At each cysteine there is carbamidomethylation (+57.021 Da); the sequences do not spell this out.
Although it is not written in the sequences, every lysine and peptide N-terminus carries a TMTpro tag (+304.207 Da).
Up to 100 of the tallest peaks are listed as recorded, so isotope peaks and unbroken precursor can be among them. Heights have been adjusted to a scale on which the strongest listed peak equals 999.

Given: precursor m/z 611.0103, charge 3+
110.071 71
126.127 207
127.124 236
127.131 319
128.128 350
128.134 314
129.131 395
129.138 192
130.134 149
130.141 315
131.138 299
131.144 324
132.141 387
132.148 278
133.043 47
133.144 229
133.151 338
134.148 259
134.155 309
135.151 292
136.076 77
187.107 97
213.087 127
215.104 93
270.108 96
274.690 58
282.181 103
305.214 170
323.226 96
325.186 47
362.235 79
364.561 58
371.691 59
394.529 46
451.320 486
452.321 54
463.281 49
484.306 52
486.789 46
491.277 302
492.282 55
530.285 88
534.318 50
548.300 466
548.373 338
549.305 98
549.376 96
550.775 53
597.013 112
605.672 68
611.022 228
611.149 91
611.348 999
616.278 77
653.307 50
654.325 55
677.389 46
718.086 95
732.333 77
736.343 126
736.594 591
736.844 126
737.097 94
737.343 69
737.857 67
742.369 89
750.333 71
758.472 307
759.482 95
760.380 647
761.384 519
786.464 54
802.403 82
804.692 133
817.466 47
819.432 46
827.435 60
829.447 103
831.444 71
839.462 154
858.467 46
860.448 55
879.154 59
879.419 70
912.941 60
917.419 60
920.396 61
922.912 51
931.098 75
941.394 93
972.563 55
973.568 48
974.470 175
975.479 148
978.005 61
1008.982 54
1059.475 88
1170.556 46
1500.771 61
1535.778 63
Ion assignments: 451.320 is y1, 548.373 is y2, 274.690 is y2++, 758.472 is y4, 972.563 is y6, 486.789 is y6++, 362.235 is b1, 491.277 is b2, 548.300 is b3, 760.380 is b5, 974.470 is b7, 1170.556 is b9, 530.285 is b3-H2O, 742.369 is b5-H2O, 463.281 is a2, 270.108 is GPD internal, 305.214 is tag ion, 126.127 is tag reporter, 127.124 is tag reporter, 127.131 is tag reporter, 128.128 is tag reporter, 128.134 is tag reporter, 129.131 is tag reporter, 129.138 is tag reporter, 130.134 is tag reporter, 130.141 is tag reporter, 131.138 is tag reporter, 131.144 is tag reporter, 132.141 is tag reporter, 132.148 is tag reporter, 133.144 is tag reporter, 133.151 is tag reporter, 134.148 is tag reporter, 134.155 is tag reporter, 135.151 is tag reporter, 452.321 is y1 isotope, 492.282 is b2 isotope, 549.305 is b3 isotope, 549.376 is y2 isotope, 759.482 is y4 isotope, 761.384 is b5 isotope, 973.568 is y6 isotope, 975.479 is b7 isotope
Candidates, best first:
1. GEGPDVDVN[Ammonia-loss]LPK: more likely than not, 75%

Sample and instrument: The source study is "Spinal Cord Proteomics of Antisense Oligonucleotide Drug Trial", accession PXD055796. The analysed material came from Homo sapiens. Recorded for this sample: run type: fraction series; material: spinal cord tissue; extract: high-pH reversed-phase peptide fraction; fraction: 62. Digest: trypsin. Data were collected with HCD fragmentation on Orbitrap Astral.